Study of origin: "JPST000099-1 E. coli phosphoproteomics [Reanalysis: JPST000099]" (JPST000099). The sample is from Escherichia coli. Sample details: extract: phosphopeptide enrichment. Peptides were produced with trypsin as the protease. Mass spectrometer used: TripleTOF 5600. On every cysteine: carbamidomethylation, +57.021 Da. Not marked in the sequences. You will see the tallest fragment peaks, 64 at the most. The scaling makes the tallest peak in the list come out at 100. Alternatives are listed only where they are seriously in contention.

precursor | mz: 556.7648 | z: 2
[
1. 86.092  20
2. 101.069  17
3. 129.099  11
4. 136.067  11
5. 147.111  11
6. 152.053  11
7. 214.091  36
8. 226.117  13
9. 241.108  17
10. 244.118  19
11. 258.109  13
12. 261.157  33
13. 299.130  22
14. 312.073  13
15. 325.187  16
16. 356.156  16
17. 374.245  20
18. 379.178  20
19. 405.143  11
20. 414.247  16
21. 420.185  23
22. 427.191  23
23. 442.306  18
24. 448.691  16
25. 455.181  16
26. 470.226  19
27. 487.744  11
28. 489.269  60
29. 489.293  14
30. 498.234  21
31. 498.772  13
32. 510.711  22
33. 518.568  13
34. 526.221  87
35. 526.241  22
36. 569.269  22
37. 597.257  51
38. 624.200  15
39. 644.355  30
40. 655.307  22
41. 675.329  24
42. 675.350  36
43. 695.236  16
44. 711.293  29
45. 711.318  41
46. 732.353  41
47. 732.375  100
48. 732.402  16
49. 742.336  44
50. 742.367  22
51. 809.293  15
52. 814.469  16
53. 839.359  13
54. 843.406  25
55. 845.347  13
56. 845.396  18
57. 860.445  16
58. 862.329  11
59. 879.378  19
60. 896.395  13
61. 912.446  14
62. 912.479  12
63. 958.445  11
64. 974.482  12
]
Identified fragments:
mz,ion
147.11,y1
427.19,y3
655.31,y5
742.34,y6
912.45,y8
258.11,b3
442.31,y4-H3PO4
644.36,y6-H3PO4
814.47,y8-H3PO4
Match: EAGLSDLS[+79.9663]LK
How sure: 90%
Modified residues: phosphorylation on S8 | Molecular formula: C44H78N11O20P | Calculated monoisotopic mass: 1111.5162 Da | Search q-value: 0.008 | Protein match: Outer membrane protein W (ompW, P0A915) | Stretches of unproven order: E1-A2, D6-L7, S8-L9